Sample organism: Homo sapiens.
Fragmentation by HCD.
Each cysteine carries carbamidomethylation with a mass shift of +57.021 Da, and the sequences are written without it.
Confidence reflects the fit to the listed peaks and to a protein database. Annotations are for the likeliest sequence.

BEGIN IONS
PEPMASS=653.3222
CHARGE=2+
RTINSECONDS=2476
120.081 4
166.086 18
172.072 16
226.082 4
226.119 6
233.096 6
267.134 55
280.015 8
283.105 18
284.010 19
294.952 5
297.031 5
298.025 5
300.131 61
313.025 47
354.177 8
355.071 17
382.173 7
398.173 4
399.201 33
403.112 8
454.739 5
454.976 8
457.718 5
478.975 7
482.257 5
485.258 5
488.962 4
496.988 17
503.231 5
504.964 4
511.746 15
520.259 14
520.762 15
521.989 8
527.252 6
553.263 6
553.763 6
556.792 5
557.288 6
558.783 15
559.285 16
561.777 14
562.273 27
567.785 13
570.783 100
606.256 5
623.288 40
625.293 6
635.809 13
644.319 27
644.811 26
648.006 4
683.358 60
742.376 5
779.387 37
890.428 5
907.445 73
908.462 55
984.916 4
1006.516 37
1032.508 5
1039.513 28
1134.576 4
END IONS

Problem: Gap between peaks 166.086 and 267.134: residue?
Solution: It works out to 101.048, which fits threonine (T) (residue mass 101.048).

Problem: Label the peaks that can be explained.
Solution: 166.086 (y1) | 267.134 (y2) | 398.173 (y3) | 623.288 (y5) | 779.387 (y6) | 907.445 (y7) | 1006.516 (y8) | 1134.576 (y9) | 567.785 (y9²⁺) | 172.072 (b2) | 300.131 (b3) | 399.201 (b4) | 527.252 (b5) | 683.358 (b6) | 908.462 (b8) | 454.739 (b8²⁺) | 1039.513 (b9) | 520.259 (b9²⁺) | 570.783 (b10²⁺) | 606.256 (y5-NH3) | 890.428 (y7-NH3) | 558.783 (y9-H2O²⁺) | 283.105 (b3-NH3) | 382.173 (b4-NH3) | 511.746 (b9-NH3²⁺) | 561.777 (b10-H2O²⁺) | 562.273 (b10-NH3²⁺) | 644.319 (precursor-H2O²⁺) | 644.811 (precursor-NH3²⁺) | 226.119 (int. PQ) | 233.096 (int. MT) | 120.081 (Imm-F) | 520.762 (b9²⁺ isotope) | 559.285 (y9-H2O²⁺ isotope)

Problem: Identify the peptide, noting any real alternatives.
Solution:
1. GNQVQRPQMTF - near certain, 99%

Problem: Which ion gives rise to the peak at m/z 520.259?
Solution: Peak m/z 520.259 -> b9²⁺: the first 9 residues (GNQVQRPQM), charge 2+.

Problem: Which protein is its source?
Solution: Protein SSX3 (SSX3, Q99909), residues 91 to 101.

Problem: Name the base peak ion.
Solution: You are looking at b10²⁺ at m/z 570.783, which corresponds to the first 10 residues (GNQVQRPQMT), charge 2+.

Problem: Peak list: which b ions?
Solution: b2, b3, b4, b5, b6, b8, b9 and b10.